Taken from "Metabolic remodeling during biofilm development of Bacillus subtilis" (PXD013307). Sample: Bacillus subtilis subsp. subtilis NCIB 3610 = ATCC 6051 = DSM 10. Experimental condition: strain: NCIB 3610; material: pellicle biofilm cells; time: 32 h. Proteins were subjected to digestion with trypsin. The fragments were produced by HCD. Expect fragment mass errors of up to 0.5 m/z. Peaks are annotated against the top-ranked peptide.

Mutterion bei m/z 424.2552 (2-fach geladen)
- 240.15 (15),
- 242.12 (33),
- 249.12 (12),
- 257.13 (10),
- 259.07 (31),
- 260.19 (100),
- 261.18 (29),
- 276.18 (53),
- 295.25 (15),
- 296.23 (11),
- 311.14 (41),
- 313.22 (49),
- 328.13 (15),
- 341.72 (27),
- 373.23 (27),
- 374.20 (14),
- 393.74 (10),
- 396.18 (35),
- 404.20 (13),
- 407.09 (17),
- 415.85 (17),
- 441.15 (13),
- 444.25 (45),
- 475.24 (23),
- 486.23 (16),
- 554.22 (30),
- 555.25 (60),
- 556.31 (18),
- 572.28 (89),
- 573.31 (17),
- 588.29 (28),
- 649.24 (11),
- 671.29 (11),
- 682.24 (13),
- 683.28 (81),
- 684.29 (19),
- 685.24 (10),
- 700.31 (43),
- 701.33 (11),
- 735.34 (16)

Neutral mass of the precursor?
846.496 Da, the result of (m/z minus 1.00728) times 2.

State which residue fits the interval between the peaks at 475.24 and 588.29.
The gap equals 113.05 and corresponds to leucine or isoleucine (L/I), which has a residue mass of 113.08.

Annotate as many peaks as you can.
260.19	y2 +LK
373.23	y3 +I
444.25	y4 +A
572.28	y5 +Q
700.31	y6 +Q
276.18	b2 +FQ
404.20	b3 +Q
475.24	b4 +A
588.29	b5 +I
242.12	y2-H2O
259.07	b2-NH3
573.31	y5 isotope

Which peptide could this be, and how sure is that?
FQQAILK, probability 99%